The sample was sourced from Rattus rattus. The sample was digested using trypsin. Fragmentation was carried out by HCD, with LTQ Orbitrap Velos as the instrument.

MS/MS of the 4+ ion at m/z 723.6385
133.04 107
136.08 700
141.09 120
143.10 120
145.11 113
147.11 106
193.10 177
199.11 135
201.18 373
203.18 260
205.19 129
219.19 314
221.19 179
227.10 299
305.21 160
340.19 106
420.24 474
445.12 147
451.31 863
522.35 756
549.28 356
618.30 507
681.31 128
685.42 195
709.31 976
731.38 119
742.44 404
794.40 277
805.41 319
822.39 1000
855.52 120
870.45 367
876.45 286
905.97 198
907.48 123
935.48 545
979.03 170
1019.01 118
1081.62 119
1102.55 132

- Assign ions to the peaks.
  451.31 (y(1) +K(+304.21)); 522.35 (y(2) +A); 685.42 (y(3) +Y); 742.44 (y(4) +G); 855.52 (y(5) +L); 1081.62 (y(7) +PE); 979.03 (y(12)^2); 420.24 (b(1) +(+304.21)-D); 549.28 (b(2) +E); 709.31 (b(3) +C(+57.02)); 822.39 (b(4) +L); 935.48 (b(5) +L); 870.45 (b(9)^2); 905.97 (b(10)^2 +A); 1019.01 (b(12)^2 +PE); 681.31 (a(3)); 794.40 (a(4)); 907.48 (a(5)); 199.11 (int PE-CO); 227.10 (int PE); 340.19 (int PEL); 805.41 (int PC(+57.02)K(+304.21)D); 876.45 (int PC(+57.02)K(+304.21)DA); 133.04 (Imm-C(cam)); 136.08 (Imm-Y); 305.21 (cleaved tag)

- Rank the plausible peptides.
  (+304.21)-DEC(+57.02)LLPC(+57.02)K(+304.21)DAPELGYAK(+304.21) (prob. 99%)